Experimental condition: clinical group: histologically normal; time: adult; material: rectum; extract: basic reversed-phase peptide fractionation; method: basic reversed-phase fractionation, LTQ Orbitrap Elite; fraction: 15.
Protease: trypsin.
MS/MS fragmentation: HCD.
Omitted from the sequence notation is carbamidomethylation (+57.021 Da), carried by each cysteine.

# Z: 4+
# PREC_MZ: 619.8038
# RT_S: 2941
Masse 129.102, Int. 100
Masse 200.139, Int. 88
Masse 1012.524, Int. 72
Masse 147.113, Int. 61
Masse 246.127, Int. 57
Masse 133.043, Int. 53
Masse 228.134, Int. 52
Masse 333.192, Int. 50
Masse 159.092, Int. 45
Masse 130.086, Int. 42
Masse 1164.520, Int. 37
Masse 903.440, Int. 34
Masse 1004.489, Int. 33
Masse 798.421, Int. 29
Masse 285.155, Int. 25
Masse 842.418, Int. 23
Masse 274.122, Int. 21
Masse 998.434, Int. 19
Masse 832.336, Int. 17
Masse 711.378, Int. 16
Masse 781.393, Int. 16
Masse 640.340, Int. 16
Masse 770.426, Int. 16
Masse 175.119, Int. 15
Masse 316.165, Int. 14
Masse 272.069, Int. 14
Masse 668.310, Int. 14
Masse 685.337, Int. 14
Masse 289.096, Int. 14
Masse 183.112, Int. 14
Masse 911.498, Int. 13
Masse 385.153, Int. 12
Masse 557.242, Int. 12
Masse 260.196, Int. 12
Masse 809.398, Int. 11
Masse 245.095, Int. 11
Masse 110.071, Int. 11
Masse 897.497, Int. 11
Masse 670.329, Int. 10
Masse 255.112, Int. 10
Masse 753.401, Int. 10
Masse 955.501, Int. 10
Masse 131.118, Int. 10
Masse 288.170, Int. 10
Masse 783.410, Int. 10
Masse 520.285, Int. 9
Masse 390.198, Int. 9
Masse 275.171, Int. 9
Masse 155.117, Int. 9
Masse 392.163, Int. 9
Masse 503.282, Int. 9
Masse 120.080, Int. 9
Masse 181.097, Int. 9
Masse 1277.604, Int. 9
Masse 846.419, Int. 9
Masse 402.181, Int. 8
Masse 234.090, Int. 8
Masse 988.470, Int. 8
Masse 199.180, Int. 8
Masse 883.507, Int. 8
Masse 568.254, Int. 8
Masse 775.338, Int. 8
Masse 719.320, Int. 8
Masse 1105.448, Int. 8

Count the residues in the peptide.
Peptide length = 21 residues.

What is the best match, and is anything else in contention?
KDNRGNLLQCICTGNGRGEWK
Probability correct: 0.99
Other contenders: n/a

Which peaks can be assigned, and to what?
| m/z | ion |
|---|---|
| 147.11 | y1 |
| 333.19 | y2 |
| 846.42 | y7 |
| 903.44 | y8 |
| 1004.49 | y9 |
| 1164.52 | y10 |
| 1277.60 | y11 |
| 719.32 | y12++ |
| 685.34 | b6 |
| 798.42 | b7 |
| 911.50 | b8 |
| 520.29 | b9++ |
| 129.10 | y1-H2O |
| 130.09 | y1-NH3 |
| 316.17 | y2-NH3 |
| 668.31 | b6-NH3 |
| 781.39 | b7-NH3 |
| 770.43 | a7 |
| 883.51 | a8 |
| 285.16 | internal GNL |
| 402.18 | internal LQC |
| 133.04 | imm C(cam) |
| 159.09 | imm W |

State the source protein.
Fibronectin (FN1, P02751), residues 249 to 269.